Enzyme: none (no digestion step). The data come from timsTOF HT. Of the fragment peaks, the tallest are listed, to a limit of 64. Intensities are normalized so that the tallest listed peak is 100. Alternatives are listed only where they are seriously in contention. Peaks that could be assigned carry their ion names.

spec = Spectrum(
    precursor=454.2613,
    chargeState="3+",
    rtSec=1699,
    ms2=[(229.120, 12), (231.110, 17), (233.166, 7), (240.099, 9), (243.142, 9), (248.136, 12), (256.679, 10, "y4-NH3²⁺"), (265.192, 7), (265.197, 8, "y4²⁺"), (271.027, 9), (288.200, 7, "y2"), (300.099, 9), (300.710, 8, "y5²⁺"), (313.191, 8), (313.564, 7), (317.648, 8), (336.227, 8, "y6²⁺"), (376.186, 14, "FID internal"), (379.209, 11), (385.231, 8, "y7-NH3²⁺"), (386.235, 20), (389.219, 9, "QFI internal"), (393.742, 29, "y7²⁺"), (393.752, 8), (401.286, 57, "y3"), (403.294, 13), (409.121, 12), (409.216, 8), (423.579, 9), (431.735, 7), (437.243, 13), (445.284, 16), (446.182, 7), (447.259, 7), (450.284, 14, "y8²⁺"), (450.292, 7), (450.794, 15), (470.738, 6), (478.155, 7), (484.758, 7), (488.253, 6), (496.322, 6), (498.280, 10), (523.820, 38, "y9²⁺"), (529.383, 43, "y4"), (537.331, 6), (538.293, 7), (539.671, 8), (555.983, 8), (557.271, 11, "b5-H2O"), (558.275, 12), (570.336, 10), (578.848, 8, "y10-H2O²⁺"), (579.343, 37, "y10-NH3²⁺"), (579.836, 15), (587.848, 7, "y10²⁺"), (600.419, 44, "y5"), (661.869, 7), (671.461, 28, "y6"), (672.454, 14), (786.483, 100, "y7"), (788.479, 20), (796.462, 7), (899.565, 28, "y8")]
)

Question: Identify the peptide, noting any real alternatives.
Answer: GEQFIDAAKIIR - 0.99

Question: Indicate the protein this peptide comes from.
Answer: trypsin (Prss3b, Q9CPN9), residues 85 to 96.